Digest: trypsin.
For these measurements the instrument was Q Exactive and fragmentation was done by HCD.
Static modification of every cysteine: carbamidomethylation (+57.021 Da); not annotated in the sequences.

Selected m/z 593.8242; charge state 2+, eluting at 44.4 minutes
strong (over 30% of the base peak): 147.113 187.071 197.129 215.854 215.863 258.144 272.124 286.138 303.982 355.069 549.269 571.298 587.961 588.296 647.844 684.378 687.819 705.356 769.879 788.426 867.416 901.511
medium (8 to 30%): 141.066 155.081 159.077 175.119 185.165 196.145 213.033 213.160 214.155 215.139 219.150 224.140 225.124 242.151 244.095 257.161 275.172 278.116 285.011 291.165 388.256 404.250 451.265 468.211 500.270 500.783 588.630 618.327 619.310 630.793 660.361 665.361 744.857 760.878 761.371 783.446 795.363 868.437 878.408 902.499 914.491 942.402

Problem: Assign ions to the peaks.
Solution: y7 = 901.511, y6 = 788.426, a3 = 258.144, y1 = 147.113, b3 = 286.138, b8-NH3 = 867.416, b2 = 187.071, y5 = 660.361, a2 = 159.077

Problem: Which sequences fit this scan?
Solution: DAVIQDLERK 0.99

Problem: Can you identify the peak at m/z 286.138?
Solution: Assignment for m/z 286.138: b3, i.e. the first 3 residues (DAV), charge 1+.

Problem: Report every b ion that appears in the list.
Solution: b2 and b3.